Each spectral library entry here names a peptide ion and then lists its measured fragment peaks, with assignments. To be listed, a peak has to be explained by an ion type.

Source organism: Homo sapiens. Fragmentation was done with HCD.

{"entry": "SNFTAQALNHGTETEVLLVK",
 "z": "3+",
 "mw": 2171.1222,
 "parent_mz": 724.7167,
 "peaks": [[120.081, 58, "imm. F"], [129.102, 25, "y1-H2O"], [130.086, 11, "y1-NH3"], [147.112, 44, "y1"], [185.056, 12, "b2-NH3"], [185.128, 9, "internal AL"], [202.082, 100, "b2"], [246.182, 14, "y2"], [332.121, 15, "b3-NH3"], [349.150, 24, "b3"], [472.350, 11, "y4"], [613.339, 15, "y11²⁺"], [670.360, 13, "y12²⁺"], [726.914, 9, "y13²⁺"], [762.423, 23, "y14²⁺"], [817.940, 32, "y15-NH3²⁺"], [826.444, 12, "y15²⁺"], [861.967, 58, "y16²⁺"], [912.494, 62, "y17²⁺"], [977.533, 10, "y18-NH3²⁺"], [986.016, 41, "y18²⁺"], [1088.605, 25, "y10"]]}
Posterior probability: 99%

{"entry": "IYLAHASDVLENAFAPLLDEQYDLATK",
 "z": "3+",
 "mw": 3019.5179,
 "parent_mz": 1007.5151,
 "peaks": [[120.081, 45, "imm. F"], [136.076, 16, "imm. Y"], [147.113, 9, "y1"], [183.150, 27, "internal PL-CO"], [211.145, 28, "internal PL"], [226.083, 10, "internal EN-H2O"], [243.135, 11, "internal LE"], [244.094, 14, "internal EN"], [248.161, 11, "y2"], [319.199, 12, "y3"], [357.178, 9, "internal LEN"], [432.283, 11, "y4"], [439.257, 13, "internal PLLD"], [547.315, 10, "y5"], [606.818, 18, "b11²⁺"], [663.840, 24, "b12²⁺"], [669.374, 11, "b6"], [699.359, 51, "b13²⁺"], [703.367, 52, "y12²⁺"], [710.375, 13, "y6"], [738.885, 11, "y13²⁺"], [838.434, 11, "y7"], [871.432, 19, "b8"], [967.477, 16, "y8"], [970.502, 45, "b9"], [1082.504, 39, "y9"], [1083.587, 23, "b10"], [1195.588, 33, "y10"], [1212.631, 27, "b11"], [1308.674, 10, "y11"], [1397.711, 22, "b13"], [1405.726, 100, "y12"], [1476.766, 19, "y13"], [1544.782, 14, "b14"], [1615.818, 21, "b15"], [1623.835, 11, "y14"]]}
Posterior probability: 99%